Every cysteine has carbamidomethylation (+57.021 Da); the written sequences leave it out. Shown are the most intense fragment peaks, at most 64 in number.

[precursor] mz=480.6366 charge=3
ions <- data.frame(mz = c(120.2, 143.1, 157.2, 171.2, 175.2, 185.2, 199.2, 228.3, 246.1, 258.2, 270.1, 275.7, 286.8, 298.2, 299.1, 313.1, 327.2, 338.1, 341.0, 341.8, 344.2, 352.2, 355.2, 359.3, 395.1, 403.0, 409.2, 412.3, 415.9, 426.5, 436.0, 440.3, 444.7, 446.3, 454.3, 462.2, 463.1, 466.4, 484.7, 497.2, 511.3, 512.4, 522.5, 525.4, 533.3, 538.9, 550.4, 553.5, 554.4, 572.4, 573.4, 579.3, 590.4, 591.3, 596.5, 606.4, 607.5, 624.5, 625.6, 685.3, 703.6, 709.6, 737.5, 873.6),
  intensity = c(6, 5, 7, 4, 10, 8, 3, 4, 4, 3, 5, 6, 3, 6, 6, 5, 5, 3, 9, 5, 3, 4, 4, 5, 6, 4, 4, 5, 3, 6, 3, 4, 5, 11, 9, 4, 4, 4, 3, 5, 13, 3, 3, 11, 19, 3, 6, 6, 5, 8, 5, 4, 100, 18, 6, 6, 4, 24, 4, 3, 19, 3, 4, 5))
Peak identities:
y1	175.2
y2	246.1
y3	359.3
y4	446.3
y5	533.3
y6	590.4
y7	703.6
y7++	352.2
y9	873.6
y11++	522.5
b2	185.2
b3	298.2
b7	624.5
b8	737.5
b7-H2O	606.4
b5 or b10++	454.3
y6 isotope	591.3
b7 isotope	625.6
ID: LAIVGLGLIGSSIAR, 99%
Explained intensity: 53%
Backbone bonds with an ion: 12 of 14
Stretches of unproven order: L1-A2, G5-L6

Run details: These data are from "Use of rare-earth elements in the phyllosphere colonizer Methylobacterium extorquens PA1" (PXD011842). The sample material stems from Methylorubrum extorquens PA1. Recorded for this sample: strain: PA1; material: bacterial cells. Digest: trypsin. Tandem mass spectra were obtained on Orbitrap Fusion by means of HCD fragmentation. MS2 resolution: low (0.5 m/z tolerance).